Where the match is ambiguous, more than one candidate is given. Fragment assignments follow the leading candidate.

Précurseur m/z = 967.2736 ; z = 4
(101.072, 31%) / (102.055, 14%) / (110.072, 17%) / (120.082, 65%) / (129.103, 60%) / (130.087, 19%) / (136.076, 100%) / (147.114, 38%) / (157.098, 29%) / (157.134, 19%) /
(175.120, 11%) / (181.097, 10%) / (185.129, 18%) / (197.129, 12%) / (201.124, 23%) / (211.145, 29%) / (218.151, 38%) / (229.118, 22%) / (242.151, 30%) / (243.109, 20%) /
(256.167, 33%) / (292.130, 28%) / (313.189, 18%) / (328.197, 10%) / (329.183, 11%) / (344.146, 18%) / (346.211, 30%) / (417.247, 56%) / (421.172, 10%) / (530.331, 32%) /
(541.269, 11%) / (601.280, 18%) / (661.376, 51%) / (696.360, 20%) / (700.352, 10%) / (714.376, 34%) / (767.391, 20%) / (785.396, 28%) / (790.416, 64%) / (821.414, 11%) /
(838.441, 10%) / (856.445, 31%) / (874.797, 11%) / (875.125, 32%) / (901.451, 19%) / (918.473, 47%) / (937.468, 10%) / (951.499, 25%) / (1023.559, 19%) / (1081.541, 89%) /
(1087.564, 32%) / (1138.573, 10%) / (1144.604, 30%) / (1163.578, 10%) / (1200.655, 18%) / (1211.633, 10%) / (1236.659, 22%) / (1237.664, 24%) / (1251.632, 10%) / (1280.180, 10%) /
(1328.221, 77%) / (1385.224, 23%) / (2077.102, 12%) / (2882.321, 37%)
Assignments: y1 +K = 147.11; y2 +A = 218.15; y3 +Q = 346.21; y4 +A = 417.25; y5 +L = 530.33; y6 +M = 661.38; y7 +E = 790.42; y8 +Q = 918.47; y9 +Y = 1081.54; y9²⁺ = 541.27; y11 +AV = 1251.63; y19²⁺ = 1087.56; y21²⁺ +LL = 1200.66; y24²⁺ +PSA = 1328.22; y25²⁺ +N = 1385.22; b2 +GV = 157.10; b3 +V = 256.17; b6 +EDT = 601.28; b7 +L = 714.38; b8 +A = 785.40; b9 +A = 856.45; b12 +LQN = 1211.63; y1-NH3 = 130.09; y2-NH3 = 201.12; y3-H2O = 328.20; y3-NH3 = 329.18; y8-NH3 = 901.45; y10-NH3 = 1163.58; b7-H2O = 696.36; b8-H2O = 767.39; b9-H2O = 838.44; a2 = 129.10; internal LA-CO = 157.13; internal LA = 185.13; internal PL = 211.15; internal VE = 229.12; internal LQ = 242.15; internal QN = 243.11; internal YQ = 292.13; internal ALQ = 313.19; internal VED = 344.15; internal YQE = 421.17; imm. Q = 101.07; imm. E = 102.06; imm. Y = 136.08
Possible sequences:
  GVVEDTLAALQNPSALLENLREPLAAVYQEMLAQAK, 0.99
Elemental formula: C170H281N45O55S
Monoisotopic mass: 3865.0295 Da
Error: +9.2 ppm
Bond coverage: 20 of 35
Taxon: Homo sapiens

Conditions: Species: Homo sapiens. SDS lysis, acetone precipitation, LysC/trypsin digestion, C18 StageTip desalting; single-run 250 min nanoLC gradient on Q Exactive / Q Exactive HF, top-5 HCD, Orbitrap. The sample: material: cell line; clinical group: cervical cancer; strain: ME180C13. Protein cleavage by trypsin. The experiment used HCD for fragmentation.